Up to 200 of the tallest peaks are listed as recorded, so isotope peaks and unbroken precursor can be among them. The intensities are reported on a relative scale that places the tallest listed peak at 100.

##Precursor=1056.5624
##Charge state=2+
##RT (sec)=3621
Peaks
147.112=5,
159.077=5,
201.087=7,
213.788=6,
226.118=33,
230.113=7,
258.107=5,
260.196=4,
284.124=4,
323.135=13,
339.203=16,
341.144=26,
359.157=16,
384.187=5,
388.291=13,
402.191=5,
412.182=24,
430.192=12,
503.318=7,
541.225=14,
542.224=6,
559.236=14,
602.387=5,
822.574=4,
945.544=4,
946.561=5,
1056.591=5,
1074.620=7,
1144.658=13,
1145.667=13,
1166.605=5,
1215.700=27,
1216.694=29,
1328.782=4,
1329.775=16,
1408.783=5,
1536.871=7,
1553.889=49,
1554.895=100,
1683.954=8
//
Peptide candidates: {"EATGAEPQIAAQTEIVDKLK": "99%"}
PTMs: none; Theoretical neutral mass: 2111.1110 Da; Share of listed intensity explained: 66%; Backbone bonds with an ion: 12 of 19
Peaks accounted for:
147.11,y(1)
159.08,internal-TG
201.09,b(2)
226.12,internal-PQ
230.11,internal-QT
258.11,internal-GAE
260.20,y(2)
284.12,b(3)-H2O
339.20,internal-PQI
341.14,b(4)-H2O
359.16,b(4)
388.29,y(3)
412.18,b(5)-H2O
430.19,b(5)
503.32,y(4)
541.23,b(6)-H2O
542.22,b(6)-H2O M+1
559.24,b(6)
602.39,y(5)
1144.66,y(10)
1145.67,y(10) M+1
1215.70,y(11)
1216.69,y(11) M+1
1328.78,y(12)
1536.87,y(14)-NH3
1553.89,y(14)

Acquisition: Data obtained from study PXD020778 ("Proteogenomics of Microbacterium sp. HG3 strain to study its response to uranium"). Organism: Microbacterium sp. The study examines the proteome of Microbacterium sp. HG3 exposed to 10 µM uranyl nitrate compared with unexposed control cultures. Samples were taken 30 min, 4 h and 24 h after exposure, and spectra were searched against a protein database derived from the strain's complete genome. Conditions of this sample: strain: HG3. Protease used: trypsin. The data come from Q Exactive HF.